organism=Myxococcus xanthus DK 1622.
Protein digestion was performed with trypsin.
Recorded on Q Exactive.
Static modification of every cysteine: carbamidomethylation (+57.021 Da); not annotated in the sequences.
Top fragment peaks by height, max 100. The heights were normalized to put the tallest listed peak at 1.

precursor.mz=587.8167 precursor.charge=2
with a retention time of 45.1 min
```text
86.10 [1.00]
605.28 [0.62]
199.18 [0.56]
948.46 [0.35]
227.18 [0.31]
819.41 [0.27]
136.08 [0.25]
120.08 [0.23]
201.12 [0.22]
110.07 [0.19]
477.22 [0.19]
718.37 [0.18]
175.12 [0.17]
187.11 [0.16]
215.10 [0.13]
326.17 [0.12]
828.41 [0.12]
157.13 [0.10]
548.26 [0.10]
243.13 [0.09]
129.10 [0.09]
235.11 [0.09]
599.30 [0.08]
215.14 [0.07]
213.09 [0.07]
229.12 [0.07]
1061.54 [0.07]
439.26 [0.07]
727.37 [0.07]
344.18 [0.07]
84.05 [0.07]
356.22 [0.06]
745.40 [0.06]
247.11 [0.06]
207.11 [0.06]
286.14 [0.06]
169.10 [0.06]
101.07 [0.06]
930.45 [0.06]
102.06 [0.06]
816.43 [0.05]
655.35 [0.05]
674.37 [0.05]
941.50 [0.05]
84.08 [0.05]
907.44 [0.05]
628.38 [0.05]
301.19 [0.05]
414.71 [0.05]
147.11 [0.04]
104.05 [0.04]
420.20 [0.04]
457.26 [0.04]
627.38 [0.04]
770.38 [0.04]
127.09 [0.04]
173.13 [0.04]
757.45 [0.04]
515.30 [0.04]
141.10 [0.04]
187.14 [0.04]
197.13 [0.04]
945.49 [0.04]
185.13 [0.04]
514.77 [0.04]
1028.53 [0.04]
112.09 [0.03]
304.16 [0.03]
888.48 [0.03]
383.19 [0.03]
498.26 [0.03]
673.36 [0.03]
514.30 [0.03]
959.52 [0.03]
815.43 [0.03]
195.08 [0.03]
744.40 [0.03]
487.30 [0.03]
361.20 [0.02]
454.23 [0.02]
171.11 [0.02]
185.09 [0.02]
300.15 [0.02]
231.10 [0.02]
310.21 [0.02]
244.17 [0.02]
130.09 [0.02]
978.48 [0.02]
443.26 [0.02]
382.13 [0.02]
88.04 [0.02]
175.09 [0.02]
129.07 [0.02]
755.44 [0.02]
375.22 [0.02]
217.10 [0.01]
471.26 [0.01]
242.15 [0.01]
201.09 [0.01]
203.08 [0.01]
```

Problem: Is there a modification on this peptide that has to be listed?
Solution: None.

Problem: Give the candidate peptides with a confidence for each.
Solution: ILETLGAGGMGR (99%)

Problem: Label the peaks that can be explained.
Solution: {"imm L/I": 86.10, "y7": 605.28, "a2": 199.18, "y10": 948.46, "b2": 227.18, "y9": 819.41, "y5": 477.22, "y8": 718.37, "y1": 175.12, "int(LET-H2O)": 326.17, "y6": 548.26, "int(LE)": 243.13, "int(TL)": 215.14, "int(ET-H2O)": 213.09, "y11": 1061.54, "b4-H2O": 439.26, "int(LET)": 344.18, "imm E-H2O": 84.05, "b3": 356.22, "int(GA-CO)": 101.07, "y10-H2O": 930.45, "imm E": 102.06, "imm M": 104.05, "y4": 420.20, "b4": 457.26, "int(TL-CO)": 187.14, "int(TL-H2O)": 197.13, "imm R-NH3": 112.09, "int(LG)": 171.11, "int(ET)": 231.10, "int(GA)": 129.07, "int(LGA)": 242.15}
Probably mixed in: DVAMQIAAAGPK/2 at m/z 586.31, with y1 147.11, b2 215.10, y2 244.17, b3 286.14, y3 301.19, y5 443.26, y6 514.30, y7 627.38, y8 755.44